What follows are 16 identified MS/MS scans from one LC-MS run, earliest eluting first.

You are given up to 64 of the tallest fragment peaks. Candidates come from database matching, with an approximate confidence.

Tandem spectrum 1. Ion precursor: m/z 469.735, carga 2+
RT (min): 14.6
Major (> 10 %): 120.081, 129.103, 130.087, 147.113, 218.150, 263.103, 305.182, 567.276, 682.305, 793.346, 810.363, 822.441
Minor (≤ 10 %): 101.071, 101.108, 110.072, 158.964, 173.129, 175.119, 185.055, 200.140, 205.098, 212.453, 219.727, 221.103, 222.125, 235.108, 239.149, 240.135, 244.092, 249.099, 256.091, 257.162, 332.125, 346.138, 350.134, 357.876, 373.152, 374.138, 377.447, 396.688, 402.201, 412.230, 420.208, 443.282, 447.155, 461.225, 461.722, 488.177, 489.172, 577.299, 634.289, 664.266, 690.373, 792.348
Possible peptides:
  KQDFDSAK, 99%
Mods: none | Molecular formula: C40H63N11O15 | Explained intensity: 80% | Neutral mass: 937.455 Da
Peak annotations: 101.07 (Q immonium), 101.11 (a(1)), 120.08 (F immonium), 129.10 (y(1)-H2O), 130.09 (y(1)-NH3), 147.11 (y(1)), 200.14 (y(2)-H2O), 218.15 (y(2)), 235.11 (internal-DF-CO), 239.15 (b(2)-H2O), 240.14 (b(2)-NH3), 244.09 (internal-QD), 257.16 (b(2)), 263.10 (internal-DF), 305.18 (y(3)), 332.13 (internal-FDS-H2O), 350.13 (internal-FDS), 402.20 (y(4)-H2O), 420.21 (y(4)), 461.23 (prec-NH3^2), 567.28 (y(5)), 634.29 (b(5)), 682.31 (y(6)), 792.35 (b(7)), 793.35 (y(7)-NH3), 810.36 (y(7))

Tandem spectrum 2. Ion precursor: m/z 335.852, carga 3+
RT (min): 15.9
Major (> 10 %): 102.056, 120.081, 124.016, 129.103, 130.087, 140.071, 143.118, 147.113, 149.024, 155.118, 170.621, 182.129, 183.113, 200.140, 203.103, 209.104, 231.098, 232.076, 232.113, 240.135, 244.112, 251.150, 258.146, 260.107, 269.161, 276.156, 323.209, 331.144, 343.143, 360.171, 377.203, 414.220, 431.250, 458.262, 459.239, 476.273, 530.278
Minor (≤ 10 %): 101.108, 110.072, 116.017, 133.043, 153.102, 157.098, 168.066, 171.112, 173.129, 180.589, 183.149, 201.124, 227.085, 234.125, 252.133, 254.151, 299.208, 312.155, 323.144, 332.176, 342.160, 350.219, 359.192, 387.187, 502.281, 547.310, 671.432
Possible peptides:
  KAC[Carbamidomethyl]VAVTEK, 99%
Mods: carbamidomethylation on C3 | Molecular formula: C42H76N12O14S | Explained intensity: 67% | Neutral mass: 1004.534 Da
Peak annotations: 101.11 (a(1)), 102.06 (E immonium), 129.10 (y(1)-H2O), 130.09 (y(1)-NH3), 133.04 (C(cam) immonium), 143.12 (internal-VA-CO), 147.11 (y(1)), 171.11 (internal-VA), 173.13 (internal-VT-CO), 180.59 (b(3)^2), 182.13 (b(2)-H2O), 183.11 (b(2)-NH3), 200.14 (b(2)), 201.12 (internal-VT), 203.10 (internal-TE-CO), 231.10 (internal-TE), 232.08 (internal-AC[Carbamidomethyl]), 232.11 (internal-C[Carbamidomethyl]V-CO), 258.15 (y(2)-H2O), 260.11 (internal-C[Carbamidomethyl]V), 276.16 (y(2)), 331.14 (internal-AC[Carbamidomethyl]V), 332.18 (a(3)), 342.16 (b(3)-H2O), 343.14 (b(3)-NH3), 359.19 (y(3)-H2O), 360.17 (b(3)), 377.20 (y(3)), 458.26 (y(4)-H2O), 459.24 (b(4)), 476.27 (y(4)), 502.28 (a(5)), 530.28 (b(5)), 547.31 (y(5))

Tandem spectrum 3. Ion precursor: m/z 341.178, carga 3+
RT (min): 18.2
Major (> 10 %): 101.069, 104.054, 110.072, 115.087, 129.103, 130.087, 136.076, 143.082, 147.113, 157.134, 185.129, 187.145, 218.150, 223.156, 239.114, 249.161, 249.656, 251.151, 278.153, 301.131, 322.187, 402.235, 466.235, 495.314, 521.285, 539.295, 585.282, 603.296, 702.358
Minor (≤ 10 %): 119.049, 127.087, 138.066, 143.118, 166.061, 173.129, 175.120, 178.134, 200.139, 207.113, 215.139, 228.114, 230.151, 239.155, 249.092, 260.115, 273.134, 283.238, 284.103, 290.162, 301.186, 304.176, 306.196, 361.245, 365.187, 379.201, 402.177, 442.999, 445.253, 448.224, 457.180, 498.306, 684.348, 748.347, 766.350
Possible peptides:
  AALYHTM[Oxidation]AK, 99%
Mods: oxidation on M7 | Molecular formula: C45H72N12O13S | Explained intensity: 67% | Neutral mass: 1020.512 Da
Peak annotations: 104.05 (M immonium), 110.07 (H immonium), 115.09 (a(2)), 129.10 (y(1)-H2O), 130.09 (y(1)-NH3), 136.08 (Y immonium), 143.08 (b(2)), 147.11 (y(1)), 157.13 (internal-AL-CO), 185.13 (internal-AL), 200.14 (y(2)-H2O), 218.15 (y(2)), 239.11 (internal-HT), 249.09 (internal-TM[Oxidation]), 273.13 (internal-YH-CO), 301.13 (internal-YH), 301.19 (y(3)-CH4SO), 365.19 (y(3)), 402.18 (internal-YHT), 402.24 (y(4)-CH4SO), 448.22 (y(4)-H2O), 466.24 (y(4)), 539.30 (y(5)-CH4SO), 585.28 (y(5)-H2O), 603.30 (y(5)), 702.36 (y(6)-CH4SO), 748.35 (y(6)-H2O), 766.35 (y(6))

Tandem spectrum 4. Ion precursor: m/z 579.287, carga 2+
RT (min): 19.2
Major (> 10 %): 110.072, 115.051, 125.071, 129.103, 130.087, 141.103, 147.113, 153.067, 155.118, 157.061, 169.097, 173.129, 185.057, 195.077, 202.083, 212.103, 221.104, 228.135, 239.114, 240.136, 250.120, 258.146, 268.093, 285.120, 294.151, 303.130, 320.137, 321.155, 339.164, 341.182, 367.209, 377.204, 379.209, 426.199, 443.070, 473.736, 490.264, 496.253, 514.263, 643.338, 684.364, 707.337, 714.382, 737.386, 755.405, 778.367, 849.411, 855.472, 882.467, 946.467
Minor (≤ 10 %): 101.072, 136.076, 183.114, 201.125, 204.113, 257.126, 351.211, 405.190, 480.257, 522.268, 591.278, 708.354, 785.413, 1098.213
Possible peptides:
  NPPAAGEVQM[Oxidation]K, 90%
Mods: oxidation on M10 | Molecular formula: C48H80N14O17S | Explained intensity: 28% | Neutral mass: 1156.559 Da
Peak annotations: 101.07 (Q immonium), 129.10 (y(1)-H2O), 130.09 (y(1)-NH3), 147.11 (y(1)), 195.08 (b(2)-NH3), 212.10 (b(2)), 294.15 (y(2)), 473.74 (y(9)^2), 490.26 (y(10)-CH4SO^2), 522.27 (y(10)^2), 643.34 (y(6)-CH4SO), 707.34 (y(6)), 714.38 (y(7)-CH4SO), 778.37 (y(7)), 785.41 (y(8)-CH4SO), 849.41 (y(8)), 882.47 (y(9)-CH4SO), 946.47 (y(9))

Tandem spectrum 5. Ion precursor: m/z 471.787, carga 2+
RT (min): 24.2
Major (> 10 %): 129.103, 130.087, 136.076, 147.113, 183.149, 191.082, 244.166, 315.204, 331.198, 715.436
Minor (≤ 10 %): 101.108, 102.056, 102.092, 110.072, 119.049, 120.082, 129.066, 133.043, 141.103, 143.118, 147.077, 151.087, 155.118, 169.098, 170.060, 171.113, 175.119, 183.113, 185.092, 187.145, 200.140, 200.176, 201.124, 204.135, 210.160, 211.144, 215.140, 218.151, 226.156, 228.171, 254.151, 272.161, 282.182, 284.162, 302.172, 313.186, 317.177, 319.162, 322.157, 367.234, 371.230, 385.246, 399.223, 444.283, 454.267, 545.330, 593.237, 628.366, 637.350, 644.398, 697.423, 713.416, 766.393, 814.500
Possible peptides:
  KTLGLDPAK, 99%
Mods: none | Molecular formula: C42H75N11O13 | Explained intensity: 38% | Neutral mass: 941.559 Da
Peak annotations: 101.11 (a(1)), 129.10 (y(1)-H2O), 130.09 (y(1)-NH3), 147.11 (y(1)), 200.14 (y(2)-H2O), 201.12 (y(2)-NH3), 218.15 (y(2)), 272.16 (y(5)^2), 315.20 (y(3)), 399.22 (y(8)-NH3^2), 628.37 (b(6)), 713.42 (y(7))

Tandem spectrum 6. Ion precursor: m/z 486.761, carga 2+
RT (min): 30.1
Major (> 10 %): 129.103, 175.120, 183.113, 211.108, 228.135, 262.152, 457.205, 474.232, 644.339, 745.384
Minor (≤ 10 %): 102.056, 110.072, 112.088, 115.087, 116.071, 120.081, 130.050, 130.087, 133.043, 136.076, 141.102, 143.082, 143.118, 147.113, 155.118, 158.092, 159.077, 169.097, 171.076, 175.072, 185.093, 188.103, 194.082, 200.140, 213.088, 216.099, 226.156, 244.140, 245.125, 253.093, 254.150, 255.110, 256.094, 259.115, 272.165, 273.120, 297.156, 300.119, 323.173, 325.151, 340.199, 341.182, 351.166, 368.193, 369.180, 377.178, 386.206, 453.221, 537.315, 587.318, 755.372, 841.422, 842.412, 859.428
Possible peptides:
  LNTGIPDSR, 99%
Mods: none | Molecular formula: C40H69N13O15 | Explained intensity: 73% | Neutral mass: 971.507 Da
Peak annotations: 112.09 (R-NH3 immonium), 158.09 (y(1)-NH3), 159.08 (internal-TG), 175.12 (y(1)), 185.09 (internal-PD-CO), 188.10 (internal-NT-CO), 200.14 (a(2)), 211.11 (b(2)-NH3), 213.09 (internal-PD), 216.10 (internal-NT), 228.14 (b(2)), 244.14 (y(2)-H2O), 245.13 (y(2)-NH3), 255.11 (internal-NTG-H2O), 262.15 (y(2)), 273.12 (internal-NTG), 300.12 (internal-PDS), 368.19 (b(4)-H2O), 369.18 (b(4)-NH3), 377.18 (y(3)), 386.21 (b(4)), 457.21 (y(4)-NH3), 474.23 (y(4)), 587.32 (y(5)), 644.34 (y(6)), 745.38 (y(7)), 841.42 (y(8)-H2O), 859.43 (y(8))

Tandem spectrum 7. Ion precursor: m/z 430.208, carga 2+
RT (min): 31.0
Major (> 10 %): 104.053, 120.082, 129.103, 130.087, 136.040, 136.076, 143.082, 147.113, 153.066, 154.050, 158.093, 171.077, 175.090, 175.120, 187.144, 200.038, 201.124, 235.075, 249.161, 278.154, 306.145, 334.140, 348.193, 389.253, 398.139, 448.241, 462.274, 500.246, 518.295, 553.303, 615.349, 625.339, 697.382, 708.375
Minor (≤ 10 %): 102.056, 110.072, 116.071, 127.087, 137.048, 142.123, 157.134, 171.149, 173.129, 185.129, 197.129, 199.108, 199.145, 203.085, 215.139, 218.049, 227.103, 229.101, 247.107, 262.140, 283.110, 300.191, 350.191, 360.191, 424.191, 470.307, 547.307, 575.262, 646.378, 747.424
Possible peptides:
  SM[Oxidation]YLAMK, 90%
Mods: oxidation on M2 | Molecular formula: C37H62N8O11S2 | Explained intensity: 44% | Neutral mass: 858.401 Da
Peak annotations: 104.05 (M immonium), 129.10 (y(1)-H2O), 130.09 (y(1)-NH3), 136.08 (Y immonium), 147.11 (y(1)), 171.08 (b(2)-CH4SO), 235.08 (b(2)), 278.15 (y(2)), 334.14 (b(3)-CH4SO), 348.19 (internal-YLA), 398.14 (b(3)), 424.19 (internal-M[Oxidation]YL), 462.27 (y(4)), 625.34 (y(5)), 708.38 (y(6)-CH4SO)

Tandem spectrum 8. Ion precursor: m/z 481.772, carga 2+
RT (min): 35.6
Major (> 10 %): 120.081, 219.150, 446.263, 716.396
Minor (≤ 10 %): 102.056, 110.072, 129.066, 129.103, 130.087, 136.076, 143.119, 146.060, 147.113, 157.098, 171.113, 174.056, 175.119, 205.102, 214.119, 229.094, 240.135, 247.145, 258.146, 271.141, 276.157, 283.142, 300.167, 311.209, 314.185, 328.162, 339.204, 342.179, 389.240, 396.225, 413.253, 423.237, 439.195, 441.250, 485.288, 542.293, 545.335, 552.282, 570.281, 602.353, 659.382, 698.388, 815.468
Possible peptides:
  FVGGGVGLEK, 99%
Mods: none | Molecular formula: C44H71N11O13 | Explained intensity: 78% | Neutral mass: 961.529 Da
Peak annotations: 102.06 (E immonium), 120.08 (F immonium), 129.10 (y(1)-H2O), 130.09 (y(1)-NH3), 143.12 (internal-GL-CO), 147.11 (y(1)), 157.10 (internal-VG), 171.11 (internal-GL), 214.12 (internal-VGG), 219.15 (a(2)), 247.15 (b(2)), 258.15 (y(2)-H2O), 271.14 (internal-VGGG), 276.16 (y(2)), 389.24 (y(3)), 446.26 (y(4)), 545.34 (y(5)), 602.35 (y(6)), 698.39 (y(8)-H2O), 716.40 (y(8)), 815.47 (y(9))

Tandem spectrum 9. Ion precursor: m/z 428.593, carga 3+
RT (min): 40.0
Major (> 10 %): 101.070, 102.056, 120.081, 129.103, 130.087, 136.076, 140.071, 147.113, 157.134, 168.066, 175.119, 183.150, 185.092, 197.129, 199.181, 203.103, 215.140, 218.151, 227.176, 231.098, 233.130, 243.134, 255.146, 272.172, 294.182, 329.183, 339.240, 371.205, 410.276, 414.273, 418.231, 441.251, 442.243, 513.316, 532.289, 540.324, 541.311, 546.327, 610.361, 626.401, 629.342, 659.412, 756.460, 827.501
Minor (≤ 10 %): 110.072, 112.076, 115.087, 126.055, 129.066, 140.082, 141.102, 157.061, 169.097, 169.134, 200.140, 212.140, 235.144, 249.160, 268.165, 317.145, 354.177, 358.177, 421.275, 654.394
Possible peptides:
  TELLAPLKAEAK, 99%
Mods: none | Molecular formula: C58H102N14O18 | Explained intensity: 36% | Neutral mass: 1282.757 Da
Peak annotations: 102.06 (E immonium), 129.10 (y(1)-H2O), 130.09 (y(1)-NH3), 147.11 (y(1)), 200.14 (y(2)-H2O), 203.10 (a(2)), 218.15 (y(2)), 231.10 (b(2)), 329.18 (y(3)-H2O), 339.24 (internal-PLK), 410.28 (internal-APLK), 418.23 (y(4)), 546.33 (y(5)), 610.36 (internal-PLKAEA), 659.41 (y(6)), 756.46 (y(7)), 827.50 (y(8))

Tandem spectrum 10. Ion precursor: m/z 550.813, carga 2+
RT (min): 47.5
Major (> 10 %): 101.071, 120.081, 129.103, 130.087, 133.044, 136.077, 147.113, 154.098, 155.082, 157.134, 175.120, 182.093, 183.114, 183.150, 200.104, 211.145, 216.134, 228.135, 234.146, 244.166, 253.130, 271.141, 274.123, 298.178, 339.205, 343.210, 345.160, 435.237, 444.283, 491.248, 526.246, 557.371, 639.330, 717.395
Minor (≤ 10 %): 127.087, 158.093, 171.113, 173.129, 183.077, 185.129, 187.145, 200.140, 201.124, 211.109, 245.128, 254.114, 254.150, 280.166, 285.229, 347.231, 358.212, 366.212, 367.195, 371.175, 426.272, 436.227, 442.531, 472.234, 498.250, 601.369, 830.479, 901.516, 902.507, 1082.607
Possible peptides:
  QAALC[Carbamidomethyl]LPLSK, 99%
Mods: carbamidomethylation on C5 | Molecular formula: C48H85N13O14S | Explained intensity: 66% | Neutral mass: 1099.611 Da
Peak annotations: 101.07 (a(1)), 129.10 (y(1)-H2O), 130.09 (y(1)-NH3), 133.04 (C(cam) immonium), 147.11 (y(1)), 157.13 (internal-AL-CO), 173.13 (internal-LS-CO), 182.09 (b(2)-H2O), 183.08 (b(2)-NH3), 183.11 (internal-LS-H2O), 183.15 (internal-LP-CO), 185.13 (internal-AL), 200.10 (b(2)), 201.12 (internal-LS), 211.15 (internal-LP), 216.13 (y(2)-H2O), 234.15 (y(2)), 253.13 (b(3)-H2O), 254.11 (b(3)-NH3), 271.14 (b(3)), 274.12 (internal-LC[Carbamidomethyl]), 280.17 (internal-PLS-H2O), 298.18 (internal-PLS), 345.16 (internal-ALC[Carbamidomethyl]), 347.23 (y(3)), 366.21 (b(4)-H2O), 367.20 (b(4)-NH3), 371.18 (internal-C[Carbamidomethyl]LP), 426.27 (y(4)-H2O), 444.28 (y(4)), 526.25 (b(5)-H2O), 557.37 (y(5)), 639.33 (b(6)-H2O), 717.40 (y(6)), 830.48 (y(7)), 901.52 (y(8))

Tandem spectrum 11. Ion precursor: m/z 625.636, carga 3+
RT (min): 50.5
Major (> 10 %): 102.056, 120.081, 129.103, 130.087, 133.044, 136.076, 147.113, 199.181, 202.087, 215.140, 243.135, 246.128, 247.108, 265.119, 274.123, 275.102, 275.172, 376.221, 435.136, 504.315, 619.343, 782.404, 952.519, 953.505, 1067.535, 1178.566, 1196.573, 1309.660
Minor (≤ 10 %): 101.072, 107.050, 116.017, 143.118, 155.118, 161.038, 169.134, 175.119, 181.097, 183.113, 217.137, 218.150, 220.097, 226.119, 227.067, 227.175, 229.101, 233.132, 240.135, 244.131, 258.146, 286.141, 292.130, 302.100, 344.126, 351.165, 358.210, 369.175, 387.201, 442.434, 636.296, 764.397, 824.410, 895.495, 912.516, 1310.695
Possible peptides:
  EYC[Carbamidomethyl]LLEDGLYDKTGAK, 99%
Mods: carbamidomethylation on C3 | Molecular formula: C82H127N19O29S | Explained intensity: 75% | Neutral mass: 1873.886 Da
Peak annotations: 102.06 (a(1)), 129.10 (y(1)-H2O), 130.09 (y(1)-NH3), 133.04 (C(cam) immonium), 136.08 (Y immonium), 147.11 (y(1)), 199.18 (internal-LL-CO), 215.14 (internal-LE-CO), 218.15 (y(2)), 227.18 (internal-LL), 243.14 (internal-LE), 244.13 (internal-DK), 246.13 (internal-C[Carbamidomethyl]L-CO), 258.15 (y(3)-NH3), 265.12 (a(2)), 274.12 (internal-C[Carbamidomethyl]L), 275.10 (b(2)-H2O), 275.17 (y(3)), 286.14 (internal-DGL), 302.10 (internal-EDG), 358.21 (y(4)-H2O), 376.22 (y(4)), 435.14 (b(3)-H2O), 504.32 (y(5)), 619.34 (y(6)), 764.40 (y(7)-H2O), 782.40 (y(7)), 895.50 (y(8)), 952.52 (y(9)), 1067.54 (y(10)), 1178.57 (y(11)-H2O), 1196.57 (y(11)), 1309.66 (y(12))

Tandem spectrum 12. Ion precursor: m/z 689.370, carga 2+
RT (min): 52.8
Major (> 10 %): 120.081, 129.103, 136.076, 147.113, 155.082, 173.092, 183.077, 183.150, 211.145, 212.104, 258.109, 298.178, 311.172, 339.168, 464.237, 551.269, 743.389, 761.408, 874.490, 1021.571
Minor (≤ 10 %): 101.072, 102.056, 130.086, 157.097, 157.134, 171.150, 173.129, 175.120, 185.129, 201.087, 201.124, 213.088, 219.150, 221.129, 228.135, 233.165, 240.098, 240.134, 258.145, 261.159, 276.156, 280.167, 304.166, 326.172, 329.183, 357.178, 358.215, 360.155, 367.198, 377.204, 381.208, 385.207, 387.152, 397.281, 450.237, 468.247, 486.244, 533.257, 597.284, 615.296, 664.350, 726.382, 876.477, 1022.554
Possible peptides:
  EAGVFLPISSTEK, 99%
Mods: none | Molecular formula: C62H100N14O21 | Explained intensity: 76% | Neutral mass: 1376.725 Da
Peak annotations: 102.06 (a(1)), 120.08 (F immonium), 129.10 (y(1)-H2O), 130.09 (y(1)-NH3), 147.11 (y(1)), 157.10 (internal-GV), 173.09 (a(2)), 173.13 (internal-IS-CO), 183.08 (b(2)-H2O), 183.15 (internal-LP-CO), 201.09 (b(2)), 201.12 (internal-IS), 211.15 (internal-LP), 228.14 (internal-AGV), 233.17 (internal-FL-CO), 240.10 (b(3)-H2O), 258.11 (b(3)), 258.15 (y(2)-H2O), 261.16 (internal-FL), 276.16 (y(2)), 280.17 (internal-PIS-H2O), 298.18 (internal-PIS), 304.17 (internal-GVF), 329.18 (a(4)), 339.17 (b(4)-H2O), 357.18 (b(4)), 358.22 (internal-FLP), 377.20 (y(3)), 381.21 (y(7)^2), 385.21 (internal-PISS), 464.24 (y(4)), 533.26 (y(5)-H2O), 551.27 (y(5)), 615.30 (internal-PISSTE), 664.35 (y(6)), 743.39 (y(7)-H2O), 761.41 (y(7)), 874.49 (y(8))

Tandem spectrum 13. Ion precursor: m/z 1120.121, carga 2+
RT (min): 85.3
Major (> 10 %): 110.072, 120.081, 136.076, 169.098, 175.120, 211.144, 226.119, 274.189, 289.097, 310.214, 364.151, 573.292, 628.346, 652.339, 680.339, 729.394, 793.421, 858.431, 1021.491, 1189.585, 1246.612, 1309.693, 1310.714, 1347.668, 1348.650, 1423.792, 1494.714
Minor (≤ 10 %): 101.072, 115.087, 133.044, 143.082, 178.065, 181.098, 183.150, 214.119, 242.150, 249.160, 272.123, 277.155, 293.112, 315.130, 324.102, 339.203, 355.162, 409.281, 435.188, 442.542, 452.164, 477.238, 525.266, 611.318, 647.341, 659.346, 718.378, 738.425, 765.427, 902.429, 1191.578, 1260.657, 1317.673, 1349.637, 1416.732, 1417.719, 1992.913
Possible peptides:
  LYEAAVAVLPIVVEAQPEAEK, 90%
Mods: none | Molecular formula: C103H167N23O32 | Explained intensity: 15% | Neutral mass: 2238.227 Da
Peak annotations: 101.07 (Q immonium), 136.08 (Y immonium), 249.16 (a(2)), 277.16 (b(2)), 477.24 (b(4)), 573.29 (y(5)), 647.34 (b(6)), 718.38 (b(7)), 1309.69 (y(12))

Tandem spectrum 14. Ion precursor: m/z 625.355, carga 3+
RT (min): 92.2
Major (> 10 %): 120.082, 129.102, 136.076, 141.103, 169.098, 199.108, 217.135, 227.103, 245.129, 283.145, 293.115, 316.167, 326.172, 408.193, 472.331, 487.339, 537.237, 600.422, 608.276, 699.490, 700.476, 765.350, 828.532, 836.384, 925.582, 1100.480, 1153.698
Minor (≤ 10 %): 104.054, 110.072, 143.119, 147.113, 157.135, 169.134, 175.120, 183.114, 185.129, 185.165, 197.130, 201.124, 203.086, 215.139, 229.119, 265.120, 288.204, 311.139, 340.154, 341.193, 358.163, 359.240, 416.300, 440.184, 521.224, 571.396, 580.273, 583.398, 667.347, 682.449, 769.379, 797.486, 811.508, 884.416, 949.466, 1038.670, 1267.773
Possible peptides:
  APFYEIDLPEVIALRK, 99%
Mods: none | Molecular formula: C89H140N20O24 | Explained intensity: 83% | Neutral mass: 1873.043 Da
Peak annotations: 120.08 (F immonium), 129.10 (y(1)-H2O), 136.08 (Y immonium), 141.10 (a(2)), 147.11 (y(1)), 157.14 (internal-IA-CO), 169.10 (b(2)), 185.13 (internal-IA), 199.11 (internal-PE-CO), 201.12 (internal-ID-CO), 217.14 (internal-PF-CO), 227.10 (internal-PE), 229.12 (internal-ID), 245.13 (internal-PF), 265.12 (internal-YE-CO), 283.15 (internal-FY-CO), 293.12 (internal-YE), 311.14 (internal-FY), 316.17 (b(3)), 326.17 (internal-DLP), 340.15 (internal-EID-H2O), 358.16 (internal-EID), 408.19 (internal-PFY), 416.30 (y(3)), 440.18 (internal-FYE), 487.34 (y(4)), 521.22 (internal-YEID), 537.24 (internal-PFYE), 583.40 (y(5)-NH3), 600.42 (y(5)), 608.28 (b(5)), 699.49 (y(6)), 765.35 (internal-PFYEID), 811.51 (y(7)-NH3), 828.53 (y(7)), 836.38 (b(7)), 925.58 (y(8)), 949.47 (b(8)), 1038.67 (y(9)), 1153.70 (y(10))

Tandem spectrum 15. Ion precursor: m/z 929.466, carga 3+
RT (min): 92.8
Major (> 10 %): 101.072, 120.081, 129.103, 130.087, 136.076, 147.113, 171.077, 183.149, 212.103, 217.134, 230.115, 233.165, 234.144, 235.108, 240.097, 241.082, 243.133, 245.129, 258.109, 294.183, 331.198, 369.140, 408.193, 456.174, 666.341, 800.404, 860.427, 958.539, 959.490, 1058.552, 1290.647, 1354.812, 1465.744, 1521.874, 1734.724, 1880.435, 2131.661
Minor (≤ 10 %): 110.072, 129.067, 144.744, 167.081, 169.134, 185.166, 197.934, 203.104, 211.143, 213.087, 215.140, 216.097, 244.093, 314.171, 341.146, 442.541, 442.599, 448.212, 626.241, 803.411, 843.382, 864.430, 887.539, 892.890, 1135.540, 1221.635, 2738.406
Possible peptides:
  QEQSSTLSFIEAPFYVVGHTSFPSK, 90%
Mods: none | Molecular formula: C128H188N30O40 | Explained intensity: 69% | Neutral mass: 2785.376 Da
Peak annotations: 101.07 (a(1)), 110.07 (H immonium), 120.08 (F immonium), 129.10 (y(1)-H2O), 130.09 (y(1)-NH3), 136.08 (Y immonium), 147.11 (y(1)), 215.14 (internal-TL), 216.10 (internal-QS), 217.13 (internal-PF-CO), 230.12 (a(2)), 234.14 (y(2)), 235.11 (internal-SF), 240.10 (b(2)-H2O), 241.08 (b(2)-NH3), 243.13 (internal-IE), 245.13 (internal-PF), 258.11 (b(2)), 314.17 (y(3)-NH3), 331.20 (y(3)), 369.14 (b(3)-NH3), 408.19 (internal-PFY), 456.17 (b(4)-NH3), 666.34 (y(6)), 803.41 (y(7)), 843.38 (b(8)-H2O), 860.43 (y(8)), 959.49 (y(9)), 1058.55 (y(10)), 1221.64 (y(11)), 1465.74 (y(13))

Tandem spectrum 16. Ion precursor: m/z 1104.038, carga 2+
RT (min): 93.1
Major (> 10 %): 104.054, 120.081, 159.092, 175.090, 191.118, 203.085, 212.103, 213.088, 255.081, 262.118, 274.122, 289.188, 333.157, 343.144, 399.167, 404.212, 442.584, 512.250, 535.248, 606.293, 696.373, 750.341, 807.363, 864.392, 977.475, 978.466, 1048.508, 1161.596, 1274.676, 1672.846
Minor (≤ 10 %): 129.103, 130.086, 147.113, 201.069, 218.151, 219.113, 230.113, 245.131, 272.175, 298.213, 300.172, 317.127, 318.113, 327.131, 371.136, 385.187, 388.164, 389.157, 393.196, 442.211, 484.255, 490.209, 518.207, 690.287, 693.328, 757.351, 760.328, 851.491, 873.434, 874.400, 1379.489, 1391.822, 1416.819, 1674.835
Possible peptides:
  MAAFNPDWIIALGGGSAMDAAK, 99%
Mods: none | Molecular formula: C98H151N25O29S2 | Explained intensity: 83% | Neutral mass: 2206.061 Da
Peak annotations: 104.05 (M immonium), 120.08 (F immonium), 129.10 (y(1)-H2O), 130.09 (y(1)-NH3), 147.11 (y(1)), 159.09 (W immonium), 175.09 (a(2)), 191.12 (internal-AF-CO), 203.09 (b(2)), 212.10 (internal-NP), 213.09 (internal-PD), 218.15 (y(2)), 219.11 (internal-AF), 262.12 (internal-FN), 272.18 (internal-WI-CO), 274.12 (b(3)), 289.19 (y(3)), 298.21 (internal-IIA), 300.17 (internal-WI), 318.11 (internal-AMD), 327.13 (internal-NPD), 333.16 (internal-AFN), 399.17 (internal-PDW), 404.21 (y(4)), 512.25 (internal-PDWI), 518.21 (b(5)-NH3), 535.25 (y(5)), 606.29 (y(6)), 693.33 (y(7)), 696.37 (internal-PDWIIA), 750.34 (y(8)), 807.36 (y(9)), 864.39 (y(10)), 977.48 (y(11)), 1048.51 (y(12)), 1161.60 (y(13)), 1274.68 (y(14)), 1672.85 (b(17))

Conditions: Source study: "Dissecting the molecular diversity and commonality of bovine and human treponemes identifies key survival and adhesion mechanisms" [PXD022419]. Comparative genomics of bovine digital dermatitis treponemes, human treponemes and a bovine gastrointestinal treponeme, supported by shotgun proteomics of the sequenced strains grown in routine culture. Proteomes were used to confirm expression of genes unique to bovine strains, such as the phosphate utilisation cluster and the mannuronic acid sugar pathway. The digest was prepared with trypsin. The experiment used Q Exactive as its mass spectrometer.